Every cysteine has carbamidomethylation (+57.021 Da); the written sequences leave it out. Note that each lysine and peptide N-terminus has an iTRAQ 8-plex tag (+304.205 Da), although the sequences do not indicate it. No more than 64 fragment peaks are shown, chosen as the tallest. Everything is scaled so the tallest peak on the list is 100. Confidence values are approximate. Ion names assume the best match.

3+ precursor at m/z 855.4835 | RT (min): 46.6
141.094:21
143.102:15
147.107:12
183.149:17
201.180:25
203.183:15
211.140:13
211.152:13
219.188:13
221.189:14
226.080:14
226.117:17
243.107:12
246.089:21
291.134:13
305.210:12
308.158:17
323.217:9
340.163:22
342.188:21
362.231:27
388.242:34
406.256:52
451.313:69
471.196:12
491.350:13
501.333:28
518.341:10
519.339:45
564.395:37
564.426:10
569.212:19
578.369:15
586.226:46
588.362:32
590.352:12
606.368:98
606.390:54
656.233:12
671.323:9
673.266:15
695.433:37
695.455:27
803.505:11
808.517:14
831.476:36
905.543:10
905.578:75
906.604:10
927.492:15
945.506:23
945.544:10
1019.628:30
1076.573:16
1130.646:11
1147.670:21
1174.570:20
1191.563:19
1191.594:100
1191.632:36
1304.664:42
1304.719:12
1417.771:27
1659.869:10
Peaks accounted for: internal PL-CO at 183.15; internal PL at 211.14; internal PQ at 226.12; internal QN at 243.11; internal NM at 246.09; intact tag at 305.21; b1 at 406.26; y1 at 451.31; internal PQNM at 471.20; a2 at 491.35; b2-H2O at 501.33; b2 at 519.34; y2 at 564.40; a3 at 578.37; internal PQNMD at 586.23; b3-H2O at 588.36; b3 at 606.37; y3 at 695.43; y4 at 808.52; b5 at 831.48; y5 at 905.58; b6-H2O at 927.49; b6 at 945.51; y6 at 1019.63; b7 at 1076.57; y7-NH3 at 1130.65; y7 at 1147.67; b8-NH3 at 1174.57; b8 at 1191.59; b9 at 1304.66; b10 at 1417.77; b12 at 1659.87
Plausible peptides:
- TISPQNMDILQNPLMIK | very strong, 99%
Mods: only the fixed ones; Precursor error: -1.6 ppm; Matched intensity: 64%; Bond coverage: 15 of 16; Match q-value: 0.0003; From protein: Alpha-N-acetylgalactosaminidase (Naga, Q9QWR8); Organism: Mus musculus; Precursor neutral mass: 2563.429 Da

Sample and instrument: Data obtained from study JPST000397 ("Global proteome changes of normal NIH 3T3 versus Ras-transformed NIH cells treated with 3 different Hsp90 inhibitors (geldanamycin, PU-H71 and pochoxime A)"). Origin (species): Mus musculus. enzyme=trypsin. The instrument was TripleTOF 5600.